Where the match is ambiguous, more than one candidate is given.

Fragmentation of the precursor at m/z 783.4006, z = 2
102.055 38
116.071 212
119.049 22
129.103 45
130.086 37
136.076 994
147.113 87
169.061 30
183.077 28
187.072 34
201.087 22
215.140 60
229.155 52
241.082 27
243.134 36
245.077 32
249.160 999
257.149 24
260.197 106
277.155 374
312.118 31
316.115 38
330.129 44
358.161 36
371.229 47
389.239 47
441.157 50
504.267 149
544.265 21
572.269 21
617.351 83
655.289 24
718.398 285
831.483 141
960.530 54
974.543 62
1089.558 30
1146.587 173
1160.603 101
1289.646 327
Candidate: YLE[+14.0157]GEEITIDELK - likely / YLEGEE[+14.0157]ITIDELK - unlikely / YLEGE[+14.0157]EITIDELK - unlikely
Organism: Bacillus subtilis
Measured neutral mass: 1564.787 Da
Interpreted peaks for the leading candidate: {"147.113": "y1+", "260.197": "y2+", "389.239": "y3+", "504.267": "y4+", "617.351": "y5+", "718.398": "y6+", "831.483": "y7+", "960.530": "y8+", "1089.558": "y9+", "1146.587": "y10+", "1289.646": "y11+", "277.155": "b2+", "129.103": "y1-H2O+", "130.086": "y1-NH3+", "371.229": "y3-H2O+", "249.160": "a2+", "169.061": "internal GE-H2O", "183.077": "internal E[+14.0157]G-H2O", "187.072": "internal GE", "201.087": "internal E[+14.0157]G", "215.140": "internal IT", "229.155": "internal LE[+14.0157]-CO", "243.134": "internal EI", "245.077": "internal DE", "257.149": "internal LE[+14.0157]", "312.118": "internal E[+14.0157]GE-H2O", "316.115": "internal GEE", "330.129": "internal E[+14.0157]GE", "358.161": "internal IDE", "102.055": "imm. E", "136.076": "imm. Y"}

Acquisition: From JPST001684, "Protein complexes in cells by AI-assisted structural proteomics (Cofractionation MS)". The sample was prepared from Bacillus subtilis subsp. subtilis str. 168. Experimental condition: strain: 168. Proteolysis: trypsin. The spectra were recorded on Q Exactive.